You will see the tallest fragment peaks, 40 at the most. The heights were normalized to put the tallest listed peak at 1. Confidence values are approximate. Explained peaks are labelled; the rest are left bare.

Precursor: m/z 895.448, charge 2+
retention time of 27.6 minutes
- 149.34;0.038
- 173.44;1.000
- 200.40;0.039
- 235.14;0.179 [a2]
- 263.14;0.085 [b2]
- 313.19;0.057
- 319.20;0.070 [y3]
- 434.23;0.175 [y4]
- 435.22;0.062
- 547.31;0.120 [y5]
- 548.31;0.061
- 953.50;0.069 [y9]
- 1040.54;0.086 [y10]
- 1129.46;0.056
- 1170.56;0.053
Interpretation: VYSGTLESGSYVLN(+0.98)ATK, high, 90%
PTMs: deamidation on N14
Formula: C79H124N18O29
Matched intensity: 36%
From protein: Elongation factor G (fusA, Q18CF4)
Position in protein: 328-344
Measured neutral mass: 1788.881 Da
Stretches of unproven order: V1-Y2, S3-E7, G9-V12, A15-K17

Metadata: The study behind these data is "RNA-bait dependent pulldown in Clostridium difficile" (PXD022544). Species: Clostridioides difficile 630. Recorded for this sample: strain: 630; material: cell lysate; extract: RNA-bait pull-down eluate (streptavidin beads). Cleaved with trypsin. The instrument in this experiment was Orbitrap Fusion; ions were fragmented by HCD.